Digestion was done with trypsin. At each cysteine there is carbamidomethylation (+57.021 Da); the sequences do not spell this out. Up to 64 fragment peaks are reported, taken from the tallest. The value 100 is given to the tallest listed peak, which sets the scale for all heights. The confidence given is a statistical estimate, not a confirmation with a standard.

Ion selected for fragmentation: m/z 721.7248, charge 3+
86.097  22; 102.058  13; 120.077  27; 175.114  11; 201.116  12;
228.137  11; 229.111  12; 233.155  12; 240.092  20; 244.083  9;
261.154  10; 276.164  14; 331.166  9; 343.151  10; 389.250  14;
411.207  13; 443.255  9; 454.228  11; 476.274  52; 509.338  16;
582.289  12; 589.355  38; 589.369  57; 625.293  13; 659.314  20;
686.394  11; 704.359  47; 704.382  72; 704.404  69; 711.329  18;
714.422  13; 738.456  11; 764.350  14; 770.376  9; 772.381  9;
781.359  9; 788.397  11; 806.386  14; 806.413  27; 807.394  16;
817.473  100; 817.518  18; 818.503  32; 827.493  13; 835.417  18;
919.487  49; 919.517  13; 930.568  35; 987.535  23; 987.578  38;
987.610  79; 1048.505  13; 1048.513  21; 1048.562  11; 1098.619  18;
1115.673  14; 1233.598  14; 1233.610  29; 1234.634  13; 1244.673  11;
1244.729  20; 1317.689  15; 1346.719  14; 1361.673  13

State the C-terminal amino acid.
R = arginine.

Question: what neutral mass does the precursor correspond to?
2162.153 Da, calculated as (m/z − 1.00728) × 3.

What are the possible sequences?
{"KNEVTSFIEQGLLDLSITR": "99%"}

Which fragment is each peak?
y1 = 175.114, y2 = 276.164, y3 = 389.250, y4 = 476.274, y5 = 589.369, y6 = 704.404, y7 = 817.473, y8 = 930.568, y9 = 987.578, y10 = 1115.673, y11 = 1244.673, b6 = 659.314, b7 = 806.413, b8 = 919.487, b9 = 1048.513, b11 = 1233.610, b12 = 1346.719, y6-H2O = 686.394, y10-NH3 = 1098.619, b4-NH3 = 454.228, b7-H2O = 788.397, b15-H2O++ = 835.417, imm. L/I = 86.097, imm. E = 102.058, b11 isotope = 1234.634

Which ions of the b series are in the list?
b6, b7, b8, b9, b11 and b12.

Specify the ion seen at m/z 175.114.
The signal at m/z 175.114 corresponds to y1, namely the last residue (R), charge 1+.

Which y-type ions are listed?
y1, y2, y3, y4, y5, y6, y7, y8, y9, y10 and y11.